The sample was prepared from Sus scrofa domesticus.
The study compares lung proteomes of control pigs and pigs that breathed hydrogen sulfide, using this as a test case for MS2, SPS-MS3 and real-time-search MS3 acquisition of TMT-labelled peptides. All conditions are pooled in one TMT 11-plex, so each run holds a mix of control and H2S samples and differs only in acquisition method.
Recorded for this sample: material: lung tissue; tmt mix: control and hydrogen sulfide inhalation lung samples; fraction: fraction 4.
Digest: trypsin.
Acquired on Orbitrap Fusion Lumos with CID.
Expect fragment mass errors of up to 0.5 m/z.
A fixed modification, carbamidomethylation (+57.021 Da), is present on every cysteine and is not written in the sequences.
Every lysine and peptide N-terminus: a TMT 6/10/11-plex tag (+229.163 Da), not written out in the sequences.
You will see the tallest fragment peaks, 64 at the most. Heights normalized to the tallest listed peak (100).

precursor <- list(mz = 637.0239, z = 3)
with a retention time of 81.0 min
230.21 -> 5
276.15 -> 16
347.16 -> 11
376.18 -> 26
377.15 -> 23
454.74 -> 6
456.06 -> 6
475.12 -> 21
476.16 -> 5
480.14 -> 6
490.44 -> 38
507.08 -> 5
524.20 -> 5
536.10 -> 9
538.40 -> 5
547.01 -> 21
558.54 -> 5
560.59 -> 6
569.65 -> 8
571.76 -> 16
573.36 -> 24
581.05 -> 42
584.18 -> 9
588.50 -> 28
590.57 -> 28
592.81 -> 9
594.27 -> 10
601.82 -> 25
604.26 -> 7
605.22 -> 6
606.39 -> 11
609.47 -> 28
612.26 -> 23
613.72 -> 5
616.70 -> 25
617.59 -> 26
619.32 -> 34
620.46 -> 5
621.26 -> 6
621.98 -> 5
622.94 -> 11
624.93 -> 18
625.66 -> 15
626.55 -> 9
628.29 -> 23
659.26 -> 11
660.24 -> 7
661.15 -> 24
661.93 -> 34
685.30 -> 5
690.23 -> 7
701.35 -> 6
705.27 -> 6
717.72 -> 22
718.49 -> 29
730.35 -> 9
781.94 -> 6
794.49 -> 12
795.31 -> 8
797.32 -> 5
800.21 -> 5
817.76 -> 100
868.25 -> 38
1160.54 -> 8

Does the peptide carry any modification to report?
None.

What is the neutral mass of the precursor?
In daltons, 1908.050, from (m/z − 1.00728) × 3.

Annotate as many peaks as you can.
  276.15 y2 +TR
  347.16 y3 +A
  588.50 y5 +LQ
  659.26 y6 +A
  730.35 y7 +A
  609.47 b3 +TYD
  490.44 b7(2+)
  547.01 b8(2+) +L
  590.57 b9(2+) +S
  868.25 b15(2+)
  817.76 b14(2+) or y8

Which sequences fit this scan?
TYDSVLALSAALQATR
Confidence in the match: confident, 99%

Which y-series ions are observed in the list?
y2, y3, y5, y6 and y7.

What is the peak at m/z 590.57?
That's b9(2+) at m/z 590.57, in other words the first 9 residues (TYDSVLALS), charge 2+.

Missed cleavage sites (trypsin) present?
No.